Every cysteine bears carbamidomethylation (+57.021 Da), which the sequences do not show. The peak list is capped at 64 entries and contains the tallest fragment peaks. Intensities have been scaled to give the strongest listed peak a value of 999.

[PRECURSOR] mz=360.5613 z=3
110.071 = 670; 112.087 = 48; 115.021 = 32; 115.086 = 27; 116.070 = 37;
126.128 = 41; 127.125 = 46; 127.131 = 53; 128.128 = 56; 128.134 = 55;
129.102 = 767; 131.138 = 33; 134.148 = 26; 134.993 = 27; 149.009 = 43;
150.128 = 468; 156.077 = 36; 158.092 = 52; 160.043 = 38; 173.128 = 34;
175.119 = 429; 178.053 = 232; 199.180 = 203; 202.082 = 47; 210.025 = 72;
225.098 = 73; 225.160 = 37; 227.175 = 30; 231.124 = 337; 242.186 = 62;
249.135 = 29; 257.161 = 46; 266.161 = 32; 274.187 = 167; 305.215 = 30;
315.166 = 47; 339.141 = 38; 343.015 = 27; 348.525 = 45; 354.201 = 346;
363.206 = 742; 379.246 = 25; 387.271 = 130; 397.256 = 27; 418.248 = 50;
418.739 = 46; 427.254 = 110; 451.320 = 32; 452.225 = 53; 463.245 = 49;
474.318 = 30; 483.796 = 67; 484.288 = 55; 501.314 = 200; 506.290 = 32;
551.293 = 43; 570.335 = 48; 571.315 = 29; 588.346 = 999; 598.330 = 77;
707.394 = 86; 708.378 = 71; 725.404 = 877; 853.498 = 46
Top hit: LLKHSNIVR (99%)
Modifications: none
Mass error: +0.9 ppm
Matched intensity: 67%
Cleavages seen: 8 of 8
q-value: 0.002
Protein: Calcium/calmodulin-dependent protein kinase type II subunit beta (Camk2b, P28652)
Species: Mus musculus
Measured neutral mass: 1078.662 Da
Order taken from the database: none
Labelled peaks: 110.07 is imm(H) | 112.09 is imm(R-NH3) | 158.09 is y1-NH3 | 175.12 is y1 | 199.18 is a2 | 202.08 is int. SN | 225.10 is int. HS | 227.18 is b2 | 242.19 is int. LK | 257.16 is y2-NH3 | 266.16 is int. KH | 274.19 is y2 | 315.17 is int. SNI | 339.14 is int. HSN | 354.20 is y6-H2O++ | 363.21 is y6++ | 379.25 is int. LKH | 387.27 is y3 | 418.25 is y7-H2O++ | 418.74 is y7-NH3++ | 427.25 is y7++ | 452.23 is int. HSNI | 474.32 is b4-H2O | 483.80 is y8++ | 484.29 is y4-NH3 | 501.31 is y4 | 570.34 is y5-H2O | 571.32 is y5-NH3 | 588.35 is y5 | 707.39 is y6-H2O | 708.38 is y6-NH3 | 725.40 is y6 | 853.50 is y7

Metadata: Species listed for the study: Acyrthosiphon pisum and Mus musculus. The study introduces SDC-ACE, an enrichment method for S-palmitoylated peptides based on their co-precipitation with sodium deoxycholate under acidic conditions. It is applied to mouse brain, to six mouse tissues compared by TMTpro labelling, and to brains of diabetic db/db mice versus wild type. Conditions of this sample: material: tissue membrane protein fraction (pooled TMT mix of six tissues); tmt channels: kidney, heart, brain, liver, brown adipose tissue, white adipose tissue (2 replicates each), tissue mixture; extract: SDC-ACE enriched de-palmitoylated peptides; method: TMTpro labelling, high pH RP fractionation, Orbitrap Exploris 480, HCD; fraction: high pH fraction 01. Proteins were cut into peptides with trypsin. Fragmentation was done with HCD.